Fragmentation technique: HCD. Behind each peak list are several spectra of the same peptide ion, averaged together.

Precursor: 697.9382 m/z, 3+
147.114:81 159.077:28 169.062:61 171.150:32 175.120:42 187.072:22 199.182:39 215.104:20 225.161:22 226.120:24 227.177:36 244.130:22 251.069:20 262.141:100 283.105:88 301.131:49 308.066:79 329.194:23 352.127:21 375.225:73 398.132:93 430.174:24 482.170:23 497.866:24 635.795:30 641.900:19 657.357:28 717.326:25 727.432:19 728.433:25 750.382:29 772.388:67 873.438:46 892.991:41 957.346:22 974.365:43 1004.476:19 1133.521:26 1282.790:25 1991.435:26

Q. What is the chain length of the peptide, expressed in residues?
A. A total of 17 residues.

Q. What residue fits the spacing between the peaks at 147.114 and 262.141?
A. Delta = 115.027; match: aspartate (D) (residue mass 115.027).

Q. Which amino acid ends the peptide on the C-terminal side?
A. Lysine, written K.

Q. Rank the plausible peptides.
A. E(pyro)GNDFYHEM(ox)TDS(ph)NVIDK
Assignment confidence: very high, 98%

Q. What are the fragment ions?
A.
| m/z | ion |
|---|---|
| 147.11 | y1 |
| 262.14 | y2 |
| 375.23 | y3 |
| 169.06 | b2 |
| 283.11 | b3 |
| 398.13 | b4 |
| 974.37 | b8 |
| 244.13 | y2-H2O |
| 657.36 | y6-H3PO4 |
| 772.39 | y7-H3PO4 |
| 873.44 | y8-H3PO4 |
| 957.35 | b8-NH3 |
| 301.13 | int. YH |
| 430.17 | int. YHE |

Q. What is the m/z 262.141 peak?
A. The signal at m/z 262.141 is annotated y2: the last 2 residues (DK), charge 1+.

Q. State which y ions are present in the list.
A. y1, y2 and y3.

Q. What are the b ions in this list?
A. b2, b3, b4 and b8.

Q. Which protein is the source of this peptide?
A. ATP synthase subunit beta (atpD, P0ABB4), residues 186 to 202.